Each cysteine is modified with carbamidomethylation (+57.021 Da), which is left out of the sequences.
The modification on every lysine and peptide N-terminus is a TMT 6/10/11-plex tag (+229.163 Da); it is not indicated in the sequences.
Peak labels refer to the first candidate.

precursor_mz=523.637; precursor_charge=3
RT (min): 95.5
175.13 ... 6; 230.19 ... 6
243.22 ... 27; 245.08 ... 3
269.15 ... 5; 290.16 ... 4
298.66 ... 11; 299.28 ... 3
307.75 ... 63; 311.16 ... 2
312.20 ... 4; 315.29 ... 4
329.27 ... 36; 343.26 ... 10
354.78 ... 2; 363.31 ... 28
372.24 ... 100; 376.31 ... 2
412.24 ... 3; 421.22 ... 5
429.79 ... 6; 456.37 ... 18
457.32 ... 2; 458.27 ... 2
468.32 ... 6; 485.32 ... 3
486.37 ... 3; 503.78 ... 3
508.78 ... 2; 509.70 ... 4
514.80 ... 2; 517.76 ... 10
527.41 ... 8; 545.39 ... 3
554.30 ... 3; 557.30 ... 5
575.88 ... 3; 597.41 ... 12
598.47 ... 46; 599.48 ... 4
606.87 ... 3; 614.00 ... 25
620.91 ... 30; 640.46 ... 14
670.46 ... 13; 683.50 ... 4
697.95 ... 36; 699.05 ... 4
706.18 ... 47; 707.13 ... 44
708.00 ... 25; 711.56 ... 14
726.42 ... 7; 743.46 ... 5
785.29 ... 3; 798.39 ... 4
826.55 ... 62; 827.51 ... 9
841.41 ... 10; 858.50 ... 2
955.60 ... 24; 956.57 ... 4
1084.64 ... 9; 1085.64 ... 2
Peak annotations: {"y1 +R": 175.13, "y3 +PG": 329.27, "y4 +R": 485.32, "y4^2+": 243.22, "y5^2+ +E": 307.75, "y6 +E": 743.46, "y6^2+": 372.24, "y7 +D": 858.50, "y7^2+": 429.79, "y8^2+ +L": 486.37, "y10^2+ +AA": 557.30, "y11^2+ +L": 614.00, "b1 +L": 343.26, "b2 +L": 456.37, "b3 +A": 527.41, "b4 +A": 598.47, "b5 +L": 711.56, "b6 +D": 826.55, "b7 +E": 955.60, "b8 +E": 1084.64, "b9^2+ +R": 620.91, "b11^2+ +PG": 697.95, "y3-H2O": 311.16, "y3-NH3": 312.20, "y4-NH3": 468.32, "y5-NH3": 597.41, "y6-NH3": 726.42, "y6-H2O^2+": 363.31, "y7-NH3": 841.41, "a1": 315.29, "a5": 683.50, "prec-H2O^3+": 517.76, "b2 M+1": 457.32, "b4 M+1": 599.48, "b6 M+1": 827.51, "b7 M+1": 956.57, "b8 M+1": 1085.64}
What it could be:
  LLAALDEERPGR (firm)
Mods: only the fixed ones
Elemental formula: C65[13C]4H118N19[15N]O21
Monoisotopic mass: 1567.8885 Da
Precursor neutral mass: 1567.889 Da
Peptide ends: one end was not made by the enzyme
Stretches of unproven order: P10-G11

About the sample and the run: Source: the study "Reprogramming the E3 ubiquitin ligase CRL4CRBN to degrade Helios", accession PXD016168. The material is from Homo sapiens. The sample: run type: fraction series; strain: Jurkat; material: cells; health: T-cell acute lymphoblastic leukemia cell line; time: 4 hours; tmt channels: vehicle (DMSO) x3, ALV1 1 µM, ALV2 1 µM; fraction: 24. enzyme=trypsin. Instrument and fragmentation method: Orbitrap Fusion Lumos, CID. Fragment m/z values are accurate only to about 0.5.